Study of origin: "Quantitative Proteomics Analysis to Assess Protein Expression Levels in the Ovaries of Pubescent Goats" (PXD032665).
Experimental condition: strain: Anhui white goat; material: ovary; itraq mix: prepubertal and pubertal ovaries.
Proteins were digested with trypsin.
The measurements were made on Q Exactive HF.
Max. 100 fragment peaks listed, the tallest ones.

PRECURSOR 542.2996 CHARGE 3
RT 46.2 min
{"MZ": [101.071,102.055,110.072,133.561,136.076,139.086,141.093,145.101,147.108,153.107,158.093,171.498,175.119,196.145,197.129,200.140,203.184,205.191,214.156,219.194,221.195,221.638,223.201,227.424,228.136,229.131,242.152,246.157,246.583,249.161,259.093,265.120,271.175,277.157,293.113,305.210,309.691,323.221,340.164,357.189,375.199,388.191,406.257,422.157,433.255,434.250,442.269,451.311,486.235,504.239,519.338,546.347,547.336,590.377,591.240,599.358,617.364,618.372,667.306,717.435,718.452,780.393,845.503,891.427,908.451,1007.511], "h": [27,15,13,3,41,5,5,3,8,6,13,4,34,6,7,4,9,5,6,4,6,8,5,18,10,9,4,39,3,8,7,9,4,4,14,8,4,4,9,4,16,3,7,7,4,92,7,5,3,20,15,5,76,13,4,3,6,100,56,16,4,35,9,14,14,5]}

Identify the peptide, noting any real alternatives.
[iTRAQ8plex]-ELAVQIYEEAR (99%)

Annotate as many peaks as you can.
101.071 is Q immonium, 102.055 is E immonium, 136.076 is Y immonium, 158.093 is y1-17, 175.119 is y1, 200.140 is internal VQ-28, 214.156 is internal QI-28, 228.136 is internal VQ, 229.131 is y2-17, 242.152 is internal QI, 246.157 is y2, 249.161 is internal IY-28, 259.093 is internal EE, 265.120 is internal YE-28, 277.157 is internal IY, 293.113 is internal YE, 357.189 is y3-18, 375.199 is y3, 406.257 is a1, 422.157 is internal YEE, 434.250 is b1, 486.235 is y4-18, 504.239 is y4, 519.338 is a2, 547.336 is b2, 590.377 is a3, 618.372 is b3, 667.306 is y5, 717.435 is b4, 780.393 is y6, 845.503 is b5, 891.427 is y7-17, 908.451 is y7, 1007.511 is y8

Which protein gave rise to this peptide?
RNA helicase (DDX3X, A0A452G0P2), residues 276 to 286; the same sequence is also encoded elsewhere (other genes: 3).

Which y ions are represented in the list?
y1, y2, y3, y4, y5, y6, y7 and y8.

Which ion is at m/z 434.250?
Peak at m/z 434.250, assigned b1: the first residue (E), charge 1+.

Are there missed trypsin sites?
No missed cleavages.